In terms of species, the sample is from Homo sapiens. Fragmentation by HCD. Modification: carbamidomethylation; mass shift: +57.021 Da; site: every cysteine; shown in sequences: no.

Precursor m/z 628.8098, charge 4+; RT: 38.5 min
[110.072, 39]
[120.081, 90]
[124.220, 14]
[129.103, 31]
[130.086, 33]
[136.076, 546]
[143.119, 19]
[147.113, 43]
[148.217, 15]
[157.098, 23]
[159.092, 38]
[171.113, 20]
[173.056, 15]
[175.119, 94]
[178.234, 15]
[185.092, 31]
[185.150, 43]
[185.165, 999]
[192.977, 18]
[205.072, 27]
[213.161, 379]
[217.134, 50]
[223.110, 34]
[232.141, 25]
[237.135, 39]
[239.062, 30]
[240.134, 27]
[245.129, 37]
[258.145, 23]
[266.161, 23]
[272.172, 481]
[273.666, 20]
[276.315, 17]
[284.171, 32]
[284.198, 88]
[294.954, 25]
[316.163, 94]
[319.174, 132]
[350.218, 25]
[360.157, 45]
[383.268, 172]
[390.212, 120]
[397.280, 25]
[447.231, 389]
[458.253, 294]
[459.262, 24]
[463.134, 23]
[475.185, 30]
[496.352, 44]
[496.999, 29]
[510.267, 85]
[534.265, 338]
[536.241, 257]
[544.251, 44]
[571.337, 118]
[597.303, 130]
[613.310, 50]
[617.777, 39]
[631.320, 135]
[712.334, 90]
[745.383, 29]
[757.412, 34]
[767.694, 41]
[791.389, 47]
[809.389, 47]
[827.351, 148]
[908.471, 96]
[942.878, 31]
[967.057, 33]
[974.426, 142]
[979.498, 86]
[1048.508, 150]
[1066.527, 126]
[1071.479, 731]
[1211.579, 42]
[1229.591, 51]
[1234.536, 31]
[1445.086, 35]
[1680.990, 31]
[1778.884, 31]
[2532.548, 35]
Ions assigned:
147.113,y1
284.171,y2
510.267,y4
597.303,y5
712.334,y6
827.351,y7
974.426,y8
1071.479,y9
536.241,y9²⁺
1234.536,y10
617.777,y10²⁺
213.161,b2
129.103,y1-H2O
130.086,y1-NH3
266.161,y2-H2O
631.320,b14-NH3²⁺
185.165,a2
143.119,int(VA-CO)
157.098,int(SP-CO)
171.113,int(VA)
185.092,int(SP)
217.134,int(PF-CO)
240.134,int(LSG-H2O)
245.129,int(PF)
258.145,int(LSG)
360.157,int(PFD)
475.185,int(PFDD)
110.072,H immonium
120.081,F immonium
136.076,Y immonium
Assignment: VLSGNLHGGSVVASYPFDDSPEHK 90%
PTMs: none | Calculated mass: 2511.2030 Da | From protein: Carboxypeptidase D (CPD, O75976) | Protein positions: 251-274 | Taxon: Homo sapiens | Order taken from the database: V1-L2, S3-S14, P21-E22